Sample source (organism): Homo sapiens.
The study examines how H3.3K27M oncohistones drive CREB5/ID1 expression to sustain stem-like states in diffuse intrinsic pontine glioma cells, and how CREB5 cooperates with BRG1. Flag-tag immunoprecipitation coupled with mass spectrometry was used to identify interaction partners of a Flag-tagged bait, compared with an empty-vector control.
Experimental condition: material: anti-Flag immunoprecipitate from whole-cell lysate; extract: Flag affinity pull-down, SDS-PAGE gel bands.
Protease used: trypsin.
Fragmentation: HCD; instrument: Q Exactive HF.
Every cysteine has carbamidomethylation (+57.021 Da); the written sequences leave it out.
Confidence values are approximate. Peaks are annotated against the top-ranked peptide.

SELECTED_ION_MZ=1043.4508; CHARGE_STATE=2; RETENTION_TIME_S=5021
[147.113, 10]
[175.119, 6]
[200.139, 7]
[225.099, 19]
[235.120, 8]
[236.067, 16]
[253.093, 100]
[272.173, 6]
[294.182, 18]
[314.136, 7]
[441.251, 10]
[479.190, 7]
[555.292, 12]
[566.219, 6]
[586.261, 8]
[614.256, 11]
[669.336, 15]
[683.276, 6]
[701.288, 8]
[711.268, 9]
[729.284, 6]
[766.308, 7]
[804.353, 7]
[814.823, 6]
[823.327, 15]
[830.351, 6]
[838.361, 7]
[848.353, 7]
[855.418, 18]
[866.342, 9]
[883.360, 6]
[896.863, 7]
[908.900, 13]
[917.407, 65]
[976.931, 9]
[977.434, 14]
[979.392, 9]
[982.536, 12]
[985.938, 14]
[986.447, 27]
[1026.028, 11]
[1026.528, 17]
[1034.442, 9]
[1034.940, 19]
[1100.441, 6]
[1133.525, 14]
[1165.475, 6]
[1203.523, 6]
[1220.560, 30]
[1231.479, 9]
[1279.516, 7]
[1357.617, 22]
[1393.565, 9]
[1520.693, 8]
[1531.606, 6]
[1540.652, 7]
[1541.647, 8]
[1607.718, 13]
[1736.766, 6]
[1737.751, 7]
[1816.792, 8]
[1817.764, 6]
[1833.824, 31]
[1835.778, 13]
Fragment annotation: y(1) +K = 147.113, y(2) +F = 294.182, y(3) +F = 441.251, y(4) +N = 555.292, y(5) +N = 669.336, y(6) +W = 855.418, y(7) +M = 986.447, y(8) +F = 1133.525, y(9) +S = 1220.560, y(10) +H = 1357.617, y(11) +Y = 1520.693, y(12) +S = 1607.718, y(12)++ = 804.353, y(13) +E = 1736.766, y(14) +P = 1833.824, y(14)++ = 917.407, y(15)++ +H = 985.938, b(2) +DH = 253.093, b(4) +PE = 479.190, b(5) +S = 566.219, b(6) +Y = 729.284, b(7) +H = 866.342, b(9) +SF = 1100.441, b(10) +M = 1231.479, b(12) +WN = 1531.606, b(12)++ = 766.308, b(13)++ +N = 823.327, b(14)++ +F = 896.863, y(9)-NH3 = 1203.523, y(14)-NH3 = 1816.792, y(14)-NH3++ = 908.900, y(15)-H2O++ = 976.931, y(15)-NH3++ = 977.434, b(6)-H2O = 711.268, b(13)-NH3++ = 814.823, a(2) = 225.099, a(6) = 701.288, p-H2O++ = 1034.442, p-NH3++ = 1034.940, int(HP) = 235.120, int(PES) = 314.136, int(PESYH) = 614.256
Peptide matches:
* DHPESYHSFMWNNFFK, 0.99
Mass error: +1.5 ppm
Source protein: Glucosamine-6-phosphate deaminase 1 (GNPDA1, P46926)
Species: Homo sapiens
Order not shown by the fragments: none